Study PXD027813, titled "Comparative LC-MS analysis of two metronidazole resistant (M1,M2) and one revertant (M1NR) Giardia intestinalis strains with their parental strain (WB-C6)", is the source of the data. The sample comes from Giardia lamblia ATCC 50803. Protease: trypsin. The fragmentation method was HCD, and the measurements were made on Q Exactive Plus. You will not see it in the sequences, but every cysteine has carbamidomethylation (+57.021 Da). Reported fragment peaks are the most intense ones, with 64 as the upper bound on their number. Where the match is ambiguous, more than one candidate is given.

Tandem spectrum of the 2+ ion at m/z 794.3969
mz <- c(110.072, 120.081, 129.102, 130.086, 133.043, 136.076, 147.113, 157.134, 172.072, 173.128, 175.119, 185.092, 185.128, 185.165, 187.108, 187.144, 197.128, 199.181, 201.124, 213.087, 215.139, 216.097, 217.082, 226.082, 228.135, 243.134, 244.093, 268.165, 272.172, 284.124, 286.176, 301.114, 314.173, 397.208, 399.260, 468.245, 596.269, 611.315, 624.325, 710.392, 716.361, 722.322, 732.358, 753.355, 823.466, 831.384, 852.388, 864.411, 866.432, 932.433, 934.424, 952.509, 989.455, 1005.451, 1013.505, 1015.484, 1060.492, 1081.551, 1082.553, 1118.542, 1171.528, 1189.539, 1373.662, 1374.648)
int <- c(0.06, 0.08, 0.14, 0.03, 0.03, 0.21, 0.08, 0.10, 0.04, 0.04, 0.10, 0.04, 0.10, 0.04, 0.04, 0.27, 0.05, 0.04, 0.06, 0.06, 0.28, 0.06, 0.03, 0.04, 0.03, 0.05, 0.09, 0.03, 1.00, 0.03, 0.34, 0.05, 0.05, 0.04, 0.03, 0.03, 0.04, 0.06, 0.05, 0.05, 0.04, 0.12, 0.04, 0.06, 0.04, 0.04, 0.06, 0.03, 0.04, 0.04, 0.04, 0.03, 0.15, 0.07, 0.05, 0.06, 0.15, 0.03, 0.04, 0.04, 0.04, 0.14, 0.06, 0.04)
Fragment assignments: y1 +R at 175.119, y2 +P at 272.172, y6 at 716.361, y7 +D at 831.384, y8 +T at 932.433, y9 +G at 989.455, y10 +A at 1060.492, y11 +E at 1189.539, y13 +AI at 1373.662, b2 +TI at 215.139, b3 +A at 286.176, b4 +I at 399.260, y11-H2O at 1171.528, b2-H2O at 197.128, b3-H2O at 268.165, a2 at 187.144, int(IA-CO) at 157.134, int(DP-CO) at 185.092, int(IA) at 185.128, int(DP) at 213.087, int(TD) at 217.082, int(IE) at 243.134, int(AIE) at 314.173
Assignment: TIAIEAGTDTDIDPR (0.99)
Mods: none
Molecular formula: C66H110N18O27
Calculated monoisotopic mass: 1586.7788 Da
Intensity explained: 59%
Bond coverage: 10 of 14
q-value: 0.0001
Species: Giardia intestinalis
Measured neutral mass: 1586.779 Da
Stretches of unproven order: T1-I2, T10-D13